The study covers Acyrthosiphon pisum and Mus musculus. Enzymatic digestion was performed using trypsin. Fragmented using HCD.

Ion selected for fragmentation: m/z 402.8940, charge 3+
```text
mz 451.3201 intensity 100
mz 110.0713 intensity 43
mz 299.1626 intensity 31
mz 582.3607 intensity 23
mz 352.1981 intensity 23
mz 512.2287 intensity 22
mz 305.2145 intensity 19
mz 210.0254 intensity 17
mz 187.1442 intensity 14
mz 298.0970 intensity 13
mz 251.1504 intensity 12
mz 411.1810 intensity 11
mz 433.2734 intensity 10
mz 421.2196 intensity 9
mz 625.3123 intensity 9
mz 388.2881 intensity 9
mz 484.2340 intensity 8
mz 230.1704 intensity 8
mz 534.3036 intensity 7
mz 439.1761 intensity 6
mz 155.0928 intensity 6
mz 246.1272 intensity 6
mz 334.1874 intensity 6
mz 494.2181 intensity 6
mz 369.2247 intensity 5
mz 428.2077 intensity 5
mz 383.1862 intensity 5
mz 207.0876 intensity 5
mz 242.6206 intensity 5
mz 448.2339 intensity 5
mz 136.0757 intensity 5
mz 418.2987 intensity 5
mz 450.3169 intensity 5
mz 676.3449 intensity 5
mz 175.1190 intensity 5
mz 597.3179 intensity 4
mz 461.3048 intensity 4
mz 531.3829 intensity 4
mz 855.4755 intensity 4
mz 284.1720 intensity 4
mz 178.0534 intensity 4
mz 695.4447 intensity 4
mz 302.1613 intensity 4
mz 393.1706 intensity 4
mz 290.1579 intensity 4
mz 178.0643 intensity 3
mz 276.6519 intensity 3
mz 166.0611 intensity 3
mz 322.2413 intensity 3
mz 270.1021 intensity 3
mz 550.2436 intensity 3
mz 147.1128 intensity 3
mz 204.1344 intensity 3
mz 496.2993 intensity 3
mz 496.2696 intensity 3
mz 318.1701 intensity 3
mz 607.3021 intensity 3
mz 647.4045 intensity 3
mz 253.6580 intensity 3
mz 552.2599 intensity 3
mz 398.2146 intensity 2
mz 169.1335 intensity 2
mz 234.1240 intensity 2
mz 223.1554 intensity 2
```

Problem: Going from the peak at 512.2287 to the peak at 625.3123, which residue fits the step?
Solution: Subtraction gives 113.0836, which matches the residue mass of leucine or isoleucine (L/I) (113.0841).

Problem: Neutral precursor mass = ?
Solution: From (m/z − 1.00728) × 3 we get 1205.660 Da.

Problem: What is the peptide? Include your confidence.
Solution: TLHC(cam)LMK(tmtpro) (probable)

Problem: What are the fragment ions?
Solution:
451.32	y1
110.07	Imm-H
582.36	y2
352.20	b3
512.23	b4
305.21	cleaved tag
187.14	a2
298.10	HC(cam) internal
251.15	LH internal
411.18	LHC(cam) internal
625.31	b5
484.23	a4
334.19	b3-H2O
494.22	b4-H2O
597.32	a5
855.48	y4
695.44	y3
270.10	HC(cam)-CO internal
607.30	b5-H2O
223.16	LH-CO internal

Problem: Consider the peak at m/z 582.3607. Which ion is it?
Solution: mz=582.3607; ion=y2; description=the last 2 residues (MK), charge 1+

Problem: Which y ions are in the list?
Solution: y1, y2, y3 and y4.

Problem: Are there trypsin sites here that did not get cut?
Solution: Missed sites: 0.